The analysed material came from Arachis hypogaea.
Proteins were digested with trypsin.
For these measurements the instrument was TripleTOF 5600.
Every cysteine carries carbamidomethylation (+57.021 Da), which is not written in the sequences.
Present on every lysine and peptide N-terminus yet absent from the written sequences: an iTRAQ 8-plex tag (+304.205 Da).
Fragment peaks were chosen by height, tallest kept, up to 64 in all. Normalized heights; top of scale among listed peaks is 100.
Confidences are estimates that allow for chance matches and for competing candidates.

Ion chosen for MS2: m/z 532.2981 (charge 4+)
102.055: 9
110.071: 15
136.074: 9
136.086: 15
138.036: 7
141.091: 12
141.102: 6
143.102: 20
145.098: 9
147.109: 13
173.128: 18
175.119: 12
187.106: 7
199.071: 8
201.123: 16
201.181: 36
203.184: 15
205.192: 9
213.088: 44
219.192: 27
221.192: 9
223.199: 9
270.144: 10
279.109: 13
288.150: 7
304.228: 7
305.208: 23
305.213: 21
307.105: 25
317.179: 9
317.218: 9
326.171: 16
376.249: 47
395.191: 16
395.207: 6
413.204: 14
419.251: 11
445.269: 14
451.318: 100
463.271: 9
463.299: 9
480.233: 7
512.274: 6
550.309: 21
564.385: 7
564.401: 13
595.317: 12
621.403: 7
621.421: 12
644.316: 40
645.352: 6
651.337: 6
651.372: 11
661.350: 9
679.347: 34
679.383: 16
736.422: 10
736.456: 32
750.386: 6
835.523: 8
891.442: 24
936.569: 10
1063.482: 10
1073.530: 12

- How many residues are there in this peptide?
  It contains 15 residues.

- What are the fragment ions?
  102.055,imm(E)
305.213,tag ion
326.171,internal-PDL
376.249,b_1+
413.204,internal-PDLS
445.269,b_2-H2O+
451.318,y_1+
512.274,internal-PDLSV
550.309,b_3+
564.401,y_2+
621.421,y_3+
661.350,b_4-H2O+
679.347,b_4+
736.456,y_4+
835.523,y_5+
891.442,b_6+
936.569,y_6+
1073.530,b_8-H2O+

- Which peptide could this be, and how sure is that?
    ASSEPDLSVTVN[+0.9840]GLK: 0.99

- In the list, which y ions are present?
  y1, y2, y3, y4, y5 and y6.

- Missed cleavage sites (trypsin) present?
  It has none.

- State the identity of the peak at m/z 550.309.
  The peak at m/z 550.309 is b_3+: the first 3 residues (ASS), charge 1+.

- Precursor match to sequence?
  The calculated m/z comes out at 532.3005, for an error of -4.5 ppm.